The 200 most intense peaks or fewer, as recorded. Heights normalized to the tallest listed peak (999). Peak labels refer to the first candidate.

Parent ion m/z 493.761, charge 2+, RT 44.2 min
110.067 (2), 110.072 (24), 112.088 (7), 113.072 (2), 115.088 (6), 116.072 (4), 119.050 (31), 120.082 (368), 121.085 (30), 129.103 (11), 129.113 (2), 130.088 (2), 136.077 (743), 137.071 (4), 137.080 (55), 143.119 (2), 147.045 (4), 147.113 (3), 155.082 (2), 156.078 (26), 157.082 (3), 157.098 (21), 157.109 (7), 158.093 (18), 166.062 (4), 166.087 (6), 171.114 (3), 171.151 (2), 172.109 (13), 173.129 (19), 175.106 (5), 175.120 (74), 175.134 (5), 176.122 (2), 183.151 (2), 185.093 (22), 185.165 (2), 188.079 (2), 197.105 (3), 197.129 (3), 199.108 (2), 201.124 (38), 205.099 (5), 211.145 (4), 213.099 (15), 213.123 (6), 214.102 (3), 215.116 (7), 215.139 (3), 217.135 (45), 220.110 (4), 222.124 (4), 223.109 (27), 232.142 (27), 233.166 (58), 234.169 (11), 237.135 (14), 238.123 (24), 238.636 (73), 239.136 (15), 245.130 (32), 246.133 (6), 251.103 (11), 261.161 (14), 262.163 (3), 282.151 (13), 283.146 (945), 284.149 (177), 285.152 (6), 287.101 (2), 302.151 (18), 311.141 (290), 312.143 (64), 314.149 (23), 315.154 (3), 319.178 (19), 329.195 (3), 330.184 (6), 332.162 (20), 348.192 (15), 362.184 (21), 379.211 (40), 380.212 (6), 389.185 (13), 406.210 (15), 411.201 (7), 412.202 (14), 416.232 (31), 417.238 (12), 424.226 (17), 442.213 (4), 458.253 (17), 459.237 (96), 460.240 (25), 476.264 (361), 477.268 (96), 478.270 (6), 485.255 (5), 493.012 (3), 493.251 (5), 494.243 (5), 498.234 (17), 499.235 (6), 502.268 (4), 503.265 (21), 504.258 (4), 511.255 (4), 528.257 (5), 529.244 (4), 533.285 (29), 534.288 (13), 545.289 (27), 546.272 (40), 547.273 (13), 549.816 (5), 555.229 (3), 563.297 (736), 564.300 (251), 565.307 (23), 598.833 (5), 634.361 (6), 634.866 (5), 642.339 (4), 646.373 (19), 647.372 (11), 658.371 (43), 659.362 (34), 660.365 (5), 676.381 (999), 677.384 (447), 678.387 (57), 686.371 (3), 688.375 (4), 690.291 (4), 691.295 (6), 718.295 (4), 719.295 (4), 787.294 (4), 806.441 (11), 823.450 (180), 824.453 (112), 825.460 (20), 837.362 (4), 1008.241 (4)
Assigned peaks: 112.088 -> Imm-R-NH3 | 120.082 -> Imm-F | 121.085 -> Imm-F 13C | 129.113 -> Imm-R | 136.077 -> Imm-Y | 137.080 -> Imm-Y 13C | 157.098 -> internal SP-CO | 157.109 -> y1-H2O | 158.093 -> y1-NH3 | 173.129 -> internal IS-CO | 175.120 -> y1 | 176.122 -> y1 13C | 185.093 -> internal SP | 201.124 -> internal IS | 205.099 -> internal FG | 215.116 -> y2-NH3 | 217.135 -> internal PF-CO | 232.142 -> y2 | 233.166 -> internal FI-CO | 234.169 -> internal FI-CO 13C | 238.636 -> y4(2+) | 239.136 -> y4(2+) 13C | 245.130 -> internal PF | 246.133 -> internal PF 13C | 261.161 -> internal FI | 262.163 -> internal FI 13C | 282.151 -> y5(2+) | 283.146 -> a2 | 284.149 -> a2 13C | 285.152 -> a2 13C2 | 302.151 -> internal PFG | 311.141 -> b2 | 312.143 -> b2 13C | 314.149 -> internal SPF-H2O | 315.154 -> internal SPF-H2O 13C | 330.184 -> y6-NH3(2+) | 332.162 -> internal SPF | 348.192 -> internal FIS | 362.184 -> y3-NH3 | 379.211 -> y3 | 380.212 -> y3 13C | 389.185 -> internal SPFG | 406.210 -> b3-H2O | 424.226 -> b3 | 458.253 -> y4-H2O | 459.237 -> y4-NH3 | 460.240 -> y4-NH3 13C | 476.264 -> y4 | 477.268 -> y4 13C | 478.270 -> y4 13C2 | 511.255 -> b4 | 545.289 -> y5-H2O | 546.272 -> y5-NH3 | 547.273 -> y5-NH3 13C | 563.297 -> y5 | 564.300 -> y5 13C | 565.307 -> y5 13C2 | 658.371 -> y6-H2O | 676.381 -> y6 | 677.384 -> y6 13C | 678.387 -> y6 13C2 | 823.450 -> y7 | 824.453 -> y7 13C | 825.460 -> y7 13C2
Suggested sequence: YFISPFGR
Probability: 99%
Close rivals: -
Modifications: none
Elemental formula: C49H67N11O11
Bonds covered: 7 of 7
Source protein: Septin-1 (SEPTIN1, Q8WYJ6)
Residues: 144-151
Measured neutral mass: 985.507 Da
Stretches of unproven order: none

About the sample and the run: Origin (species): Homo sapiens. Spectra were acquired by HCD fragmentation.